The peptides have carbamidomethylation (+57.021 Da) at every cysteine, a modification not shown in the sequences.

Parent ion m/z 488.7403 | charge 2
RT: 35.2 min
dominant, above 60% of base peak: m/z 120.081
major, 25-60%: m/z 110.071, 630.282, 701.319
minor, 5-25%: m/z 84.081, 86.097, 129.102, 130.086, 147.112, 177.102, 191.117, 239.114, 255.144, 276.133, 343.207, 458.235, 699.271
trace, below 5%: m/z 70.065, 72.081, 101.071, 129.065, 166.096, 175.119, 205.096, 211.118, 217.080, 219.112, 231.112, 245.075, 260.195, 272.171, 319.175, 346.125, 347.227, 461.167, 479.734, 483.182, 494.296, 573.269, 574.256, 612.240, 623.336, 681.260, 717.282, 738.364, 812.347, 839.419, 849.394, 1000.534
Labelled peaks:
m/z 147.112: y1
m/z 260.195: y2
m/z 347.227: y3
m/z 494.296: y4
m/z 623.336: y5
m/z 738.364: y6
m/z 839.419: y7
m/z 239.114: b2
m/z 483.182: b4
m/z 717.282: b6
m/z 129.102: y1-H2O
m/z 130.086: y1-NH3
m/z 612.240: b5-H2O
m/z 699.271: b6-H2O
m/z 812.347: b7-H2O
m/z 211.118: a2
m/z 479.734: parent-H2O++
m/z 217.080: int TD
m/z 245.075: int DE
m/z 346.125: int TDE
m/z 84.081: Imm-K-NH3
m/z 86.097: Imm-L/I
m/z 110.071: Imm-H
m/z 120.081: Imm-F
First choice: HTDEFSIK
Confidence: 0.99
Not ruled out: -
Molecular formula: C43H65N11O15
Precursor error: -0.1 ppm
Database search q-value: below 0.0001
Protein match: HSP90B (MEDL_30204, A0A8S3S5L7)
Location: 130-137
Order not shown by the fragments: none

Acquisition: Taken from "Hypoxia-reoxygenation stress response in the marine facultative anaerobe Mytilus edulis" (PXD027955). Derived from Mytilus edulis. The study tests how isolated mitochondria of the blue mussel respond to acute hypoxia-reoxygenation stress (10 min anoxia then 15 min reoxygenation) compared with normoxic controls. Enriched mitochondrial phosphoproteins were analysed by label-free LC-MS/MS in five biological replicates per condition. Conditions of this sample: material: digestive gland mitochondria; extract: phosphoprotein enrichment; treatment: normoxic control. Digested with trypsin. The instrument was Q Exactive.